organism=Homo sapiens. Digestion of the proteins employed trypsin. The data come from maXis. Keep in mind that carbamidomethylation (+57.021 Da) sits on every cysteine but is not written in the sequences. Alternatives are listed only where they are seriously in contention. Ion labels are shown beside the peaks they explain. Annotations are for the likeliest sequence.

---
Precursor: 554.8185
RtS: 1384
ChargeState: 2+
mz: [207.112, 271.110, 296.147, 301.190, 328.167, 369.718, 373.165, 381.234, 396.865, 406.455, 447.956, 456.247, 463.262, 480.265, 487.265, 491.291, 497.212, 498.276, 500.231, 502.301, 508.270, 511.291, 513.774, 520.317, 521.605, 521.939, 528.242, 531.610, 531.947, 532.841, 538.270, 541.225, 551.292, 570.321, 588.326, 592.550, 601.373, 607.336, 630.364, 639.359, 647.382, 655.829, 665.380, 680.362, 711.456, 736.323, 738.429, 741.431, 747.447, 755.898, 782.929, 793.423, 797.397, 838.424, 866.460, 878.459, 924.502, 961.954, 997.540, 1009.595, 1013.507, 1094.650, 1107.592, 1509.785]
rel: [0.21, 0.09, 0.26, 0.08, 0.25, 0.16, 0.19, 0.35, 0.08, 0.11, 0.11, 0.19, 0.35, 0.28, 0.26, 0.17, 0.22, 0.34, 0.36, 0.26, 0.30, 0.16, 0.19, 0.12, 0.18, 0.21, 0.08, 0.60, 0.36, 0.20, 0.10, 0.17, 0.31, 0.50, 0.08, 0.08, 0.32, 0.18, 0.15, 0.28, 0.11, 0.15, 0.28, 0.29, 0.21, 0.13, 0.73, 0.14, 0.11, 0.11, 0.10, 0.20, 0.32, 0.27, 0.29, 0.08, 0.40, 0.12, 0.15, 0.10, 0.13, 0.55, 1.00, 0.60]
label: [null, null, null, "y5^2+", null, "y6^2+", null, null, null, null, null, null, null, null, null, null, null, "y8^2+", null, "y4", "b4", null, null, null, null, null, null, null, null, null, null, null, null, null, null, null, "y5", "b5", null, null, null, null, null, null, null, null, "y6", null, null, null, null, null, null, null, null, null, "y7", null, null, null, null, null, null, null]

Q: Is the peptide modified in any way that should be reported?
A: Yes. On the peptide: deamidation on N8.

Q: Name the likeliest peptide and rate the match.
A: IAWHVIRN[+0.9840]V [95%]

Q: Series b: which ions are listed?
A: b4 and b5.

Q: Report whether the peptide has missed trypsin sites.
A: Number missed: 1, directly after R7.

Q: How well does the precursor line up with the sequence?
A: We calculate m/z 554.8167, so the error is +3.2 ppm.

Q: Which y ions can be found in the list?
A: y4, y5, y6, y7 and y8.